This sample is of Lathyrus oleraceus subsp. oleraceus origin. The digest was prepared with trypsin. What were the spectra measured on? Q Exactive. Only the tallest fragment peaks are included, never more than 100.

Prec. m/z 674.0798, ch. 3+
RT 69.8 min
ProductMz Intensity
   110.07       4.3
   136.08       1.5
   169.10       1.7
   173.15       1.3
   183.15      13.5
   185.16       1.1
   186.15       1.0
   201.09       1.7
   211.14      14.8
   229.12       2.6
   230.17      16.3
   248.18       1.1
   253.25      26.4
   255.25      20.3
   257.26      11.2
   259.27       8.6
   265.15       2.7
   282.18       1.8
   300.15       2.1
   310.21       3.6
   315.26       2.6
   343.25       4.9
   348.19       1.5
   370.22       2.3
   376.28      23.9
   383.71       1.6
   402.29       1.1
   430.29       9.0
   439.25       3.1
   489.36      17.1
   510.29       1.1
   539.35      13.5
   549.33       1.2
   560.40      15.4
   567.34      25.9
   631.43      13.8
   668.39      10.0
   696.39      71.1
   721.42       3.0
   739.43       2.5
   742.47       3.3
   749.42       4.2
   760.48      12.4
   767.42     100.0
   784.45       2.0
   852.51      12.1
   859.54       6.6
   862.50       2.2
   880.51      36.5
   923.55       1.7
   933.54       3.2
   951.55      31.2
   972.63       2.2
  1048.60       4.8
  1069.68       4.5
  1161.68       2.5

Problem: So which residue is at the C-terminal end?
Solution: K, lysine.

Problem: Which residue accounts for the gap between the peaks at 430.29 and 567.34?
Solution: For a gap of 137.05, the match is histidine (H), with residue mass 137.06.

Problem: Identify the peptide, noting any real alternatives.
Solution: [TMT6plex]-LSHEALAPLVEAALK[TMT6plex]
Match confidence: 0.99

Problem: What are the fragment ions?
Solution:
- 767.42: b5
- 696.39: b4
- 880.51: b6
- 951.55: b7
- 567.34: b3
- 376.28: y1
- 489.36: y2
- 230.17: whole tag
- 560.40: y3
- 211.14: internal PL
- 631.43: y4
- 183.15: internal PL-CO
- 539.35: a3
- 760.48: y5
- 852.51: a6
- 668.39: a4
- 430.29: b2
- 859.54: y6
- 343.25: b1
- 1048.60: b8
- 1069.68: y8
- 110.07: imm(H)
- 749.42: b5-H2O
- 310.21: internal PLV
- 742.47: y5-H2O
- 933.54: b7-H2O
- 439.25: internal PLVE
- 229.12: internal VE
- 315.26: a1
- 739.43: a5
- 1161.68: b9
- 862.50: b6-H2O
- 972.63: y7
- 300.15: internal VEA
- 282.18: internal LAP
- 923.55: a7
- 169.10: internal AP
- 201.09: internal EA
- 549.33: b3-H2O
- 402.29: a2
- 510.29: internal PLVEA

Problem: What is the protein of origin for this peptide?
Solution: Phosphoglucomutase, cytoplasmic (PGM1, Q9SM60, Pisum sativum), residues 551 to 565.

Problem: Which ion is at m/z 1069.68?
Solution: At m/z 1069.68: y8, corresponding to the last 8 residues (PLVEAALK), charge 1+.

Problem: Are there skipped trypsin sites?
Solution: Count: 0.

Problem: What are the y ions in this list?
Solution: y1, y2, y3, y4, y5, y6, y7 and y8.